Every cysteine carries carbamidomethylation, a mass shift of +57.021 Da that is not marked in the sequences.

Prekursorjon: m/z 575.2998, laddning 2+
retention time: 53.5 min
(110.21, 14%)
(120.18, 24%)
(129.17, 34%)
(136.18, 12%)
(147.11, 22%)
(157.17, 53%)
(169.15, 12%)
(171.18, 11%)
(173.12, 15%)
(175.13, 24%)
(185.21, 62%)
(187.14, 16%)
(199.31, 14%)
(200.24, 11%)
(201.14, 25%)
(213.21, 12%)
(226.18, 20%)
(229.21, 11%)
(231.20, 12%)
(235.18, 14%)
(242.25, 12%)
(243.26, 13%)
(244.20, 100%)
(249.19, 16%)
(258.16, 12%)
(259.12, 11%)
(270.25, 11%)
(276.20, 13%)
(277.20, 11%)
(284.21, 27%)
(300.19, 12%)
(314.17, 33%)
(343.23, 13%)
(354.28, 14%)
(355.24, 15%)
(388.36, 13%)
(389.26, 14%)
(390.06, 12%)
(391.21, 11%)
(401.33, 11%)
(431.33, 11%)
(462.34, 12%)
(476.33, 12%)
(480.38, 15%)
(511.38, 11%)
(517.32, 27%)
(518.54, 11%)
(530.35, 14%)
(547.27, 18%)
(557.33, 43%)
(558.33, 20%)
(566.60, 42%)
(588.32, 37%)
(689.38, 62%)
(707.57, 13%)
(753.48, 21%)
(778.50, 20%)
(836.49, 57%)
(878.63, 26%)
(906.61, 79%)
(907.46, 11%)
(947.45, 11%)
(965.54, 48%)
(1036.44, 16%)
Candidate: LAEFTAENVR (prob. 0.99)
Formula: C50H80N14O17 | Precursor mass error: +2.1 ppm | Cleavages seen: 8 of 9 | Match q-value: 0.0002 | Protein match: Uncharacterized protein (SPN3US_0018, G5DEB1) | Position in protein: 116-125 | Protein's organism: Salmonella phage | Precursor neutral mass: 1148.585 Da | Stretches of unproven order: N8-V9
Explained peaks:
Imm-F	120.18
a2	157.17
y1	175.13
b2	185.21
b3	314.17
y3	388.36
y4	517.32
precursor-H2O^2	566.60
y5	588.32
y6	689.38
y7	836.49
y8	965.54
y9	1036.44

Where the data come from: Species of origin: Salmonella phage SPN3US. Sample conditions: material: cells; medium: M9CA medium with glucose. enzyme=trypsin. Measurements were performed with Orbitrap Fusion Lumos as the instrument. Expect fragment mass errors of up to 0.5 m/z.